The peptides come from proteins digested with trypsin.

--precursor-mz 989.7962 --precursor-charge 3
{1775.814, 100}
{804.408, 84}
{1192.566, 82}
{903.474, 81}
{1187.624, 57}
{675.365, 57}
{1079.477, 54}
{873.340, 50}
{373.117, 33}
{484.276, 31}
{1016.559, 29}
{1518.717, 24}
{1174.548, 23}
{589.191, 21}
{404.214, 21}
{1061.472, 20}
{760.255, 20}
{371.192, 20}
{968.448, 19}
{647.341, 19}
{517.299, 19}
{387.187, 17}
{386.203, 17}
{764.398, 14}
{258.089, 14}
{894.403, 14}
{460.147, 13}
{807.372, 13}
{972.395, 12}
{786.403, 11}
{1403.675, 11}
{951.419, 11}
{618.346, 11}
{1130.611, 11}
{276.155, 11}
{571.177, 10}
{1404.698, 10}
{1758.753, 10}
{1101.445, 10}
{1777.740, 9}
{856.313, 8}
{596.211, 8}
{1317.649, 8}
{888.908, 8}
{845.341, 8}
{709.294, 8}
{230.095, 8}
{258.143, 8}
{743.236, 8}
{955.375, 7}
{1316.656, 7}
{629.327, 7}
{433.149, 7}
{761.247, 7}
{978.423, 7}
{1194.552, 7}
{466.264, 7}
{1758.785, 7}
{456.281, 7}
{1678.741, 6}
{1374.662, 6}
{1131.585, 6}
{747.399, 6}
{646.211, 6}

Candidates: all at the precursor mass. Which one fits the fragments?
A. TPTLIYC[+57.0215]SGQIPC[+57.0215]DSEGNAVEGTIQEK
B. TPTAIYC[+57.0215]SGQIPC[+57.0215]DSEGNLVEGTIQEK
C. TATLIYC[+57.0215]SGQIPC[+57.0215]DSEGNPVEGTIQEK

Option B. Tally of matched b and y ions: 7 for A, 23 for B and 7 for C.

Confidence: 99%
Assignments: y16 1775.81, y7 804.41, b11 1192.57, y8 903.47, y11 1187.62, y6 675.37, b10 1079.48, internal PC[+57.0215]D 373.12, b5 484.28, y9 1016.56, y14 1518.72, b11-H2O 1174.55, internal PC[+57.0215]DSE 589.19, y3 404.21, b10-H2O 1061.47, b4 371.19, b6 647.34, y4 517.30, y3-NH3 387.19, y3-H2O 386.20, internal PC[+57.0215] 258.09, b8 894.40, internal PC[+57.0215]DS 460.15, b7 807.37, y7-H2O 786.40, y13 1403.68, b9 951.42, y5 618.35, y10 1130.61, y2 276.16, y12 isotope 1317.65, internal PC[+57.0215]-CO 230.10, y2-H2O 258.14, y12 1316.66, b6-H2O 629.33, internal C[+57.0215]SGQ 433.15, b5-H2O 466.26, y16-NH3 1758.79, a5 456.28, y15 1678.74, internal PC[+57.0215]DSEG 646.21